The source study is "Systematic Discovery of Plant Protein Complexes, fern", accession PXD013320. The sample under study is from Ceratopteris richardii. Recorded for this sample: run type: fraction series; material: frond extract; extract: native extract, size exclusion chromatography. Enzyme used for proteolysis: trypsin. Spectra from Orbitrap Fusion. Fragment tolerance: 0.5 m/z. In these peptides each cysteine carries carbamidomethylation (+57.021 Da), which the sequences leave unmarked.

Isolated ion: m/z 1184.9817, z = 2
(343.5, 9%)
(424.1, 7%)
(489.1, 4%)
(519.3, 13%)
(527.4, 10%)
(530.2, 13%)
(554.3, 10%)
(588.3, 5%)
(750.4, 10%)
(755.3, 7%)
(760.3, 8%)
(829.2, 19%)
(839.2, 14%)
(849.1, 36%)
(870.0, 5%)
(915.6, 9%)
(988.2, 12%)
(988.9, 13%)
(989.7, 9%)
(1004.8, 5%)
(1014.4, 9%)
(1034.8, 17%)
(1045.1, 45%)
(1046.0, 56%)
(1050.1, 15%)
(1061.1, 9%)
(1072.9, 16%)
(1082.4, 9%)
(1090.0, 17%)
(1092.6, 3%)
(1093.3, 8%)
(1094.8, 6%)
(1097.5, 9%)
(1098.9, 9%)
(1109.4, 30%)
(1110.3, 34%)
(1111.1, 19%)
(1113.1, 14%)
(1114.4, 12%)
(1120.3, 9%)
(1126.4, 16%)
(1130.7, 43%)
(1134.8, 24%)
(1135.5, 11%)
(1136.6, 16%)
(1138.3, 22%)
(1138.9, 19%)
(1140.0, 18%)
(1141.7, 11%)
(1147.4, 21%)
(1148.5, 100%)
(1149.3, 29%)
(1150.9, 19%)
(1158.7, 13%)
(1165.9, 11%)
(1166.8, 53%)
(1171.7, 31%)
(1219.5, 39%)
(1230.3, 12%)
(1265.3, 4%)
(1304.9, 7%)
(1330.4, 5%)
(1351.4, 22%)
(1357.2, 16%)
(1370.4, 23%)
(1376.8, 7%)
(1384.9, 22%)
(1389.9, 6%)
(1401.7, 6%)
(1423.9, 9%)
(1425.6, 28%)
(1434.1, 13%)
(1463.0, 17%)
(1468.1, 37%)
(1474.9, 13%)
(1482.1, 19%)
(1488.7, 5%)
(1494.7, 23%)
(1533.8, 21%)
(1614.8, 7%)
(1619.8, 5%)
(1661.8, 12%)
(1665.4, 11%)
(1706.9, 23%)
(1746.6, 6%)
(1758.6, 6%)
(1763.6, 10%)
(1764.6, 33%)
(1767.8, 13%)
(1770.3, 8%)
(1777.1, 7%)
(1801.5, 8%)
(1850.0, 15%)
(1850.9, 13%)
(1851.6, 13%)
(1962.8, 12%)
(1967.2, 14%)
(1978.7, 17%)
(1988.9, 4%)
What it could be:
* VYQQSGSSSDSEDEDDLHEEL - 0.99
Calculated mass: 2367.9463 Da; Precursor error: +1.1 ppm; Cleavages seen: 11 of 20; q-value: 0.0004; Protein: Luminal-binding protein 5 (KP509_15G052600, A0A8T2T3E3); Residues: 641-661; Organism: Ceratopteris richardii; Residues whose order the peaks leave open: Y2-Q3, G6-S7, S8-D10, E14-D15, D16-L17, H18-L21
Fragment assignments: b4 (519.3) | y4 (527.4) | b5-H2O (588.3) | b7 (750.4) | y6 (755.3) | y19-H2O++ (1045.1) | b11-NH3 (1109.4) | y9 (1114.4) | b11 (1126.4) | y20++ (1135.5) | y11 (1330.4) | b13 (1370.4) | b15 (1614.8) | y14 (1619.8) | y16 (1763.6) | b18-NH3 (1962.8) | y18 (1978.7)